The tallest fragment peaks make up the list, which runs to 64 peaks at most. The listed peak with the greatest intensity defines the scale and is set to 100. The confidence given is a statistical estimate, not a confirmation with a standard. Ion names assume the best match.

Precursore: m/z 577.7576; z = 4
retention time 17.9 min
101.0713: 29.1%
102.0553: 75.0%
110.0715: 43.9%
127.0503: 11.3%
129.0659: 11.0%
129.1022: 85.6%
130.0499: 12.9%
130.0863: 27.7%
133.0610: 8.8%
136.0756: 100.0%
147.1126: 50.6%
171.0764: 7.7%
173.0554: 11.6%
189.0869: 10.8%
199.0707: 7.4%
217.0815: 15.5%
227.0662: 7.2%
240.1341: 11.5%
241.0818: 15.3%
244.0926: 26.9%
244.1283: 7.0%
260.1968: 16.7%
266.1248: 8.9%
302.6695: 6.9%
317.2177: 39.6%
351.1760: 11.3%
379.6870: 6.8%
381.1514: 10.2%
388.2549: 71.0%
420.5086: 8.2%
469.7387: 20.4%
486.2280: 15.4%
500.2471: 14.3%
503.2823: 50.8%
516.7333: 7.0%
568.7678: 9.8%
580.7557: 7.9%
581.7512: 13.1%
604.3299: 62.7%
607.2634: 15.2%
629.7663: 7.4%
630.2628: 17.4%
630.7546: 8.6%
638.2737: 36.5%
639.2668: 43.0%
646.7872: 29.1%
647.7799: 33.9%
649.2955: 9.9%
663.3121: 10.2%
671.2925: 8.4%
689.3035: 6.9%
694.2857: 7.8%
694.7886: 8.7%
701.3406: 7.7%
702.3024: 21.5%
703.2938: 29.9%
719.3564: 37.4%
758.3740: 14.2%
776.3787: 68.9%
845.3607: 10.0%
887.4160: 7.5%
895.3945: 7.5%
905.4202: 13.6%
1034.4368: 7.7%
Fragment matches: no ion series assigned
Top hit: no reliable match
Observed mass: 2307.001 Da

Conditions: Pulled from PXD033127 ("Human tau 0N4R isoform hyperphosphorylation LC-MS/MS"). Species of origin: Homo sapiens. Recombinant tau reduced (DTT), alkylated (iodoacetamide), trypsin digested; nanoUPLC C18 2-40% B over 30 min; Q Exactive Orbitrap, resolution 35000, m/z 380-1500, top 20 HCD. Experimental condition: material: recombinant tau 0N4R protein; genotype: wild type tau; treatment: PKA then GSK-3beta phosphorylation. Digestion: trypsin. Analysis was carried out on Q Exactive.